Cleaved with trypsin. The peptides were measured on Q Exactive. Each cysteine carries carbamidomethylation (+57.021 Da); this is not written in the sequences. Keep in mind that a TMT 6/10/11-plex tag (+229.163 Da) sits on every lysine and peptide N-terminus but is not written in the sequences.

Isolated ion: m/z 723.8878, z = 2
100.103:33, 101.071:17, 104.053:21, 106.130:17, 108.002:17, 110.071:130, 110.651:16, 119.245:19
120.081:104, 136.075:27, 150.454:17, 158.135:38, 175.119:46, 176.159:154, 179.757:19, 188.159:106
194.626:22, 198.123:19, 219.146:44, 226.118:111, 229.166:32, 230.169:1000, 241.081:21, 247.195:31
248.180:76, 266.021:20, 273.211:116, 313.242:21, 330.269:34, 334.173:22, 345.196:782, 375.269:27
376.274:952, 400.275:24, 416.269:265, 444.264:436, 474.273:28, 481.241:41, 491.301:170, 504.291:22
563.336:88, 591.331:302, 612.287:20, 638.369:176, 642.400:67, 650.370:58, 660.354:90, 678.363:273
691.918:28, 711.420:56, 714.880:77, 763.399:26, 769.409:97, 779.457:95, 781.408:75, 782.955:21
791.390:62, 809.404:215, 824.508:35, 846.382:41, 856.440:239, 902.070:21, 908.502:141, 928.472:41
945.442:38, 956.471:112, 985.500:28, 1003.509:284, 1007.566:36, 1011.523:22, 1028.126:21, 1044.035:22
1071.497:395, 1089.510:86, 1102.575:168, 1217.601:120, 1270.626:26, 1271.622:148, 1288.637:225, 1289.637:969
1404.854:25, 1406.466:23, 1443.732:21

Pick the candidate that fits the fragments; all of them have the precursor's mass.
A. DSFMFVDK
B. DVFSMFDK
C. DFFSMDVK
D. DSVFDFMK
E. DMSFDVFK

B. Ion types: b and y; matched: 6 for A, 14 for B, 4 for C, 6 for D and 4 for E.

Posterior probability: 0.99
Marked peaks:
104.05 immonium M
120.08 immonium F
230.17 intact tag
334.17 int(VFS)
345.20 b1
376.27 y1
416.27 a2
444.26 b2
474.27 y2-NH3
491.30 y2
563.34 a3
591.33 b3
638.37 y3
650.37 a4
660.35 b4-H2O
678.36 b4
714.88 parent-H2O++
769.41 y4
781.41 a5
791.39 b5-H2O
809.40 b5
856.44 y5
928.47 a6
956.47 b6
985.50 y6-H2O
1003.51 y6
1071.50 b7
1102.58 y7